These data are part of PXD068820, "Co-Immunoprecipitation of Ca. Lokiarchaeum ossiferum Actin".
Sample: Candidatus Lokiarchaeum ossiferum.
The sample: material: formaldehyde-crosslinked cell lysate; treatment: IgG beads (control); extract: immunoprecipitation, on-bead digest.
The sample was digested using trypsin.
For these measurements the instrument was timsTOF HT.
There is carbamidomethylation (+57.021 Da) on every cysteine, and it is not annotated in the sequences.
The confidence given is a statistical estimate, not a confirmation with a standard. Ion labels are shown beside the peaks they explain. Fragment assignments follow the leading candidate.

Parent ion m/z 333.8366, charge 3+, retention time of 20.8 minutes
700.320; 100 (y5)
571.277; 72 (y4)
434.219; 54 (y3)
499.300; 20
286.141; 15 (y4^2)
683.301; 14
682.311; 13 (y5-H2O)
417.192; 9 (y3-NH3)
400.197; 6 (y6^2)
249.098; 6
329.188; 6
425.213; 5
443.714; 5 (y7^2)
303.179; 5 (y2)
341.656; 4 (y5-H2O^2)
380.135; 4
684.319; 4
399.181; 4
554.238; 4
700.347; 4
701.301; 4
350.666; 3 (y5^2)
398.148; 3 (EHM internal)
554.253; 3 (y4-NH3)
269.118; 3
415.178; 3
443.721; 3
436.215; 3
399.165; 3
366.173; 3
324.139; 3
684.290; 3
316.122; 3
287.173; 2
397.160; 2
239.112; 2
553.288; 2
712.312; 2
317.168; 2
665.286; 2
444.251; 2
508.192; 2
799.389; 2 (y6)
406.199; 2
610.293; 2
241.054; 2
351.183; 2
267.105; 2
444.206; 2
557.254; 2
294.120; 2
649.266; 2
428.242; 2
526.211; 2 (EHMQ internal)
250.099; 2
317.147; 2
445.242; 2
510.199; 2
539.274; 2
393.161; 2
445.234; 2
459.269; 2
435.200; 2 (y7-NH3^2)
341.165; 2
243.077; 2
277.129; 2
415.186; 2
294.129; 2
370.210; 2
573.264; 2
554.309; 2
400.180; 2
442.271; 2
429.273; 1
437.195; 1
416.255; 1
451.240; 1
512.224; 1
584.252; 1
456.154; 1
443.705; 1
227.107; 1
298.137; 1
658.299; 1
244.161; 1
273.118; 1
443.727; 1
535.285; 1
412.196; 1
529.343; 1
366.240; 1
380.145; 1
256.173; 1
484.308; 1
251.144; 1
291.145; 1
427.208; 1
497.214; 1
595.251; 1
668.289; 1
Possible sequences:
1. LSVEHMQR: 99%
Modified residues: none; Monoisotopic mass: 998.4967 Da; Precursor mass error: -8.8 ppm; Bond coverage: 6 of 7; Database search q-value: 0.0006; Taxon: Candidatus Lokiarchaeum; Residues whose order the peaks leave open: Q7-R8